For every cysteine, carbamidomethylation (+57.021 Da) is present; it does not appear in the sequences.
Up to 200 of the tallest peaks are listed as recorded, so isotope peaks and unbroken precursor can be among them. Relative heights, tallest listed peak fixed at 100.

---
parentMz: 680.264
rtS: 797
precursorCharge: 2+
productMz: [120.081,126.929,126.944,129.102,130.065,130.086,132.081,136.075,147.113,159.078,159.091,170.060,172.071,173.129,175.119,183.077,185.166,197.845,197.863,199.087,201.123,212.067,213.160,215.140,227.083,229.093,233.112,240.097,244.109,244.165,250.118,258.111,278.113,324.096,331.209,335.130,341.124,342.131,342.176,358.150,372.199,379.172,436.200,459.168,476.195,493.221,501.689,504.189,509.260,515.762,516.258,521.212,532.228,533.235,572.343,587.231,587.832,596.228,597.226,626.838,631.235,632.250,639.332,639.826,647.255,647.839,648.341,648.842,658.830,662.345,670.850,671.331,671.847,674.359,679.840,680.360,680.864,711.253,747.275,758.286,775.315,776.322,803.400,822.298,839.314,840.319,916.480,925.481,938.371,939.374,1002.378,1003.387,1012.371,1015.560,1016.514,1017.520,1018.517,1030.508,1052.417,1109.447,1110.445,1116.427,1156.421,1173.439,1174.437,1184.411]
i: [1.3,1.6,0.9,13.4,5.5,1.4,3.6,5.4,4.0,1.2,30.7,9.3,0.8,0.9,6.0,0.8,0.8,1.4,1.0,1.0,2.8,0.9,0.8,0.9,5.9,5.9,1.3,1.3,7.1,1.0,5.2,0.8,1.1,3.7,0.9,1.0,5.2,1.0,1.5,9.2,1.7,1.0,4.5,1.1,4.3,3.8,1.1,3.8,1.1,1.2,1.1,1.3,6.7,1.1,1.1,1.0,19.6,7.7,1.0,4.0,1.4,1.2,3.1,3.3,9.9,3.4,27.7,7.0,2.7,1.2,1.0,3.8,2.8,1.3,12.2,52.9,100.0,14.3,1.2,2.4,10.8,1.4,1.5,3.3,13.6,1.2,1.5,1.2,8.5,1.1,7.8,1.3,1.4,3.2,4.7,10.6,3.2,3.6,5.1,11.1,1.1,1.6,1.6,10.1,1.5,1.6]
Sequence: WGNYQDCGGM(ox)R (very high)
Intensity explained: 34% | Bond coverage: 9 of 10 | Precursor neutral mass: 1358.513 Da | Residues the ladder does not order: G9-M10
Fragment ions: 136.08 (imm. Y), 159.09 (imm. W), 175.12 (y1), 244.11 (b2), 341.12 (b3-NH3), 358.15 (b3), 372.20 (y4-CH4SO), 379.17 (y3), 436.20 (y4), 493.22 (a4), 501.69 (y8++), 504.19 (b4-NH3), 521.21 (b4), 532.23 (y5-CH4SO), 533.24 (y5-CH4SO M+1), 587.23 (y10++), 596.23 (y5), 597.23 (y5 M+1), 632.25 (b5-NH3), 647.26 (y6-CH4SO), 711.25 (y6), 747.28 (b6-NH3), 775.32 (y7-CH4SO), 776.32 (y7-CH4SO M+1), 822.30 (y7-NH3), 839.31 (y7), 840.32 (y7 M+1), 1002.38 (y8), 1003.39 (y8 M+1), 1052.42 (y9-CH4SO), 1109.45 (y10-CH4SO), 1110.45 (y10-CH4SO M+1), 1116.43 (y9), 1156.42 (y10-NH3), 1173.44 (y10), 1174.44 (y10 M+1)

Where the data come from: enzyme=trypsin. These are HCD spectra.